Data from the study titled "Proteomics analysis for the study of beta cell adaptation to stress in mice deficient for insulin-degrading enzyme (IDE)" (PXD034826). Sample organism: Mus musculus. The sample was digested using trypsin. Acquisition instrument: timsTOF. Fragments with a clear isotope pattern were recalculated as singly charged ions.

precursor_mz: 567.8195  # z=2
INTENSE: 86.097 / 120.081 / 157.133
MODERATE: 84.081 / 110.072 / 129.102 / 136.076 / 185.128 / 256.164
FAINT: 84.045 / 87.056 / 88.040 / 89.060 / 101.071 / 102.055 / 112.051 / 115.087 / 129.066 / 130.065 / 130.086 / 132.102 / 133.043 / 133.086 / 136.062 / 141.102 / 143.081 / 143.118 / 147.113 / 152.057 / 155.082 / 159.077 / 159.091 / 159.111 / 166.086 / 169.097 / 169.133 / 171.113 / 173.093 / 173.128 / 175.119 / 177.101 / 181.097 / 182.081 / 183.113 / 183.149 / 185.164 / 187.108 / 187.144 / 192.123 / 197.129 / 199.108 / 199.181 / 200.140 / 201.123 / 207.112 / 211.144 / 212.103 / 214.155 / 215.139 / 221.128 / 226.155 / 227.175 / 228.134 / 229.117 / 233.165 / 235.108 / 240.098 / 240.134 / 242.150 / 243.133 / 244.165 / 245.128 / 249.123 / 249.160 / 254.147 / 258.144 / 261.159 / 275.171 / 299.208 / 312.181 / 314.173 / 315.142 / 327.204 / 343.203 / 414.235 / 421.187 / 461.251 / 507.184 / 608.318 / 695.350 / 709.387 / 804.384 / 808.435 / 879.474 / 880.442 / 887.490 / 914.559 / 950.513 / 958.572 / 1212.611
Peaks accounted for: 84.05 Q-NH3 immonium; 84.08 K-NH3 immonium; 86.10 L/I immonium; 101.07 Q immonium; 115.09 internal-AA-CO; 120.08 F immonium; 129.10 y1-H2O; 130.09 y1-NH3; 143.08 internal-AA; 147.11 y1; 157.13 a2; 159.09 W immonium; 173.13 internal-LS-CO; 183.11 internal-LS-H2O; 185.13 b2; 201.12 internal-LS; 207.11 internal-SF-CO; 235.11 internal-SF; 256.16 b3; 258.14 y2-NH3; 275.17 y2; 299.21 a4; 327.20 b4; 421.19 internal-SFW; 461.25 y3; 608.32 y4; 695.35 y5; 808.44 y6; 879.47 y7; 950.51 y8
Peptide: AIAALSFWQK (confidence 0.99)
Modifications: none | Chemical formula: C55H83N13O13 | Monoisotopic mass: 1133.6233 Da | Share of listed intensity explained: 62% | Bond coverage: 8 of 9 | Protein match: TraB domain-containing protein (Trabd, Q99JY4) | Location: 199-208 | Organism: Mus musculus | Measured neutral mass: 1133.624 Da | Residues whose order the peaks leave open: A1-I2